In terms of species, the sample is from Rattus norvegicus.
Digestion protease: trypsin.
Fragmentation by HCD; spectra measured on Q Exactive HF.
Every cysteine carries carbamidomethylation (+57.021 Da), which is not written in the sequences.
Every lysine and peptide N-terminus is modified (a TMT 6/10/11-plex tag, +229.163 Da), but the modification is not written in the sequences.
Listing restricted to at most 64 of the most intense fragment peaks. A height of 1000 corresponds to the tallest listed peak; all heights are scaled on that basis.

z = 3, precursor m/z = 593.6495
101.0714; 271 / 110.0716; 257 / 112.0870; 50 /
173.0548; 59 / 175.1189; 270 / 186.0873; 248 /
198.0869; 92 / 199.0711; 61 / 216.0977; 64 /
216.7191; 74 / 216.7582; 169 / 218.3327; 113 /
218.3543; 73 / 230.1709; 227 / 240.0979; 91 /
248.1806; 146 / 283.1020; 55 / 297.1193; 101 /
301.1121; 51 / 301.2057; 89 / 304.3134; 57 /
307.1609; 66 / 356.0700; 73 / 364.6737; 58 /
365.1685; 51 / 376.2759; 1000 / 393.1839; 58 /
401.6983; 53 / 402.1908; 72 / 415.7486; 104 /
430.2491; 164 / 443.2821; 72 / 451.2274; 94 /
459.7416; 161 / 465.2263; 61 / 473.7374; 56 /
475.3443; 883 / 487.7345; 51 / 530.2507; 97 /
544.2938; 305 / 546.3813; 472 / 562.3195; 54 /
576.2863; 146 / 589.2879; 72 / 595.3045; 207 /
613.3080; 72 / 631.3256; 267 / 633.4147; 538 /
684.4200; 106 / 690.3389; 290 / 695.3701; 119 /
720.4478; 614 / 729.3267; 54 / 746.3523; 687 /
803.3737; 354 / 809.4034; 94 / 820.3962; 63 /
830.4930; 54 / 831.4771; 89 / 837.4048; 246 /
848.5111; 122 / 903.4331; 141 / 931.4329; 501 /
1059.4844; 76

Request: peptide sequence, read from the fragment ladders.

The precursor sits at m/z 593.6495 with charge 3+, so the neutral mass is 1777.927 Da.

The y series goes from the C-terminus, and its starting value is water plus a proton (19.018):
y1 376.2759: +357.2581 = K(+229.16)
y2 475.3443: +99.0684 = V
y3 546.3813: +71.0370 = A
y4 633.4147: +87.0334 = S
y5 720.4478: +87.0331 = S
y6 848.5111: +128.0633 = Q
Remaining mass between the last y ion and MH+: 930.42 = a gap, left open

b-ion series, N-terminus onward, starting at 1.007 (a proton):
b1 301.2057: +300.1984 = A with the terminal +229.16
b2 430.2491: +129.0434 = E
b3 544.2938: +114.0447 = N
b4 631.3256: +87.0318 = S
b5 746.3523: +115.0267 = D
b6 803.3737: +57.0214 = G
b7 931.4329: +128.0592 = Q
b8 1059.4844: +128.0515 = Q

The matching peptide is AENSDGQQSSAVK; 1777.921 Da is its calculated mass.

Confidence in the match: confident, 99%
Ion assignments: 376.2759: y1; 475.3443: y2; 746.3523: b5; 720.4478: y5; 633.4147: y4; 931.4329: b7; 546.3813: y3; 803.3737: b6; 544.2938: b3; 101.0714: immonium Q; 631.3256: b4; 186.0873: GQ internal; 230.1709: cleaved tag; 430.2491: b2; 903.4331: a7; 848.5111: y6; 415.7486: y6-H2O 2+; 198.0869: QS-H2O internal; 301.2057: b1; 831.4771: y6-NH3; 1059.4844: b8; 216.0977: QS internal; 173.0548: DG internal; 729.3267: b5-NH3; 830.4930: y6-H2O; 301.1121: DGQ internal